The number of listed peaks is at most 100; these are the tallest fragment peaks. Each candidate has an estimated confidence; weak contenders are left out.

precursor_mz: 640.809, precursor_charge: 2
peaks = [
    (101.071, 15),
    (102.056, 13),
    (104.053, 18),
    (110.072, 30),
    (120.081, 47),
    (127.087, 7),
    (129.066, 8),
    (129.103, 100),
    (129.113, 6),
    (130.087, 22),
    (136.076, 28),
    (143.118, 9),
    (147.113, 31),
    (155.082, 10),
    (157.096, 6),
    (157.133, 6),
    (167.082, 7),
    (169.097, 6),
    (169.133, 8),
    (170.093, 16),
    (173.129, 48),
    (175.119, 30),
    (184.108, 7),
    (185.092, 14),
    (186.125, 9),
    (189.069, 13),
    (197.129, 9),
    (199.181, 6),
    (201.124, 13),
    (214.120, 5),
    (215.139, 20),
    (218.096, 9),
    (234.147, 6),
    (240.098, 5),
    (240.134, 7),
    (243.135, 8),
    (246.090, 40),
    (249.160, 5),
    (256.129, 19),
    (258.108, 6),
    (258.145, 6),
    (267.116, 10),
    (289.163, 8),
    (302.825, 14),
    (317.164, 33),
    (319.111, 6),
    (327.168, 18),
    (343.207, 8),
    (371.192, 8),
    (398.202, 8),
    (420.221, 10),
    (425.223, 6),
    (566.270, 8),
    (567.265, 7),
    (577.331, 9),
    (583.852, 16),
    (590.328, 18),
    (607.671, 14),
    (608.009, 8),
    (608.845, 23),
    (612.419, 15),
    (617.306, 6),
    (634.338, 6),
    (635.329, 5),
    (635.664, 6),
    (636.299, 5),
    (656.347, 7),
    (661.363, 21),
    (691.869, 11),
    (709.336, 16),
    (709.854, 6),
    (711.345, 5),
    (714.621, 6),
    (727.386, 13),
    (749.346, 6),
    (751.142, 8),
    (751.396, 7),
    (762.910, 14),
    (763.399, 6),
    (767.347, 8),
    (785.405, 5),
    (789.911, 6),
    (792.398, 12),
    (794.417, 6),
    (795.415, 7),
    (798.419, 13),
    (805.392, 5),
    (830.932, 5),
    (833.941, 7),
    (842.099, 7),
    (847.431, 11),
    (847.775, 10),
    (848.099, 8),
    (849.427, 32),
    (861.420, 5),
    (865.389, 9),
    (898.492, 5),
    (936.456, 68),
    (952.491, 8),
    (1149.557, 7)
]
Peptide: MGGVSGMAGLGSTR
Confidence in the match: 99%
Elemental formula: C50H89N17O18S2
Theoretical neutral mass: 1279.6013 Da
Cleavages seen: 10 of 13
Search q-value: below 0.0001
Protein match: Mediator of RNA polymerase II transcription subunit 4 (Med4, Q9CQA5)
Fragment annotation:
immonium M	104.053
immonium R	129.113
y1	175.119
b2	189.069
int GGV	214.120
a3	218.096
int LGS-18	240.134
b3	246.090
int LGS	258.145
y4	420.221
y9(2+)	425.223
y6	590.328
y7	661.363
y8	792.398
y9	849.427
y10	936.456
y13	1149.557

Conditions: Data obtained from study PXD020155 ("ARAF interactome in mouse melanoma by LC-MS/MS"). The biological material was derived from Mus musculus. Conditions of this sample: strain: NRAS-mutated mouse melanoma cells; material: cultured melanoma cells; medium: HAM F-12 with 10% fetal bovine serum; extract: anti-ARAF immunoprecipitation, on-bead tryptic digest. Cleaved with trypsin. Mass spectrometer: Q Exactive HF-X. Fragmentation method: HCD.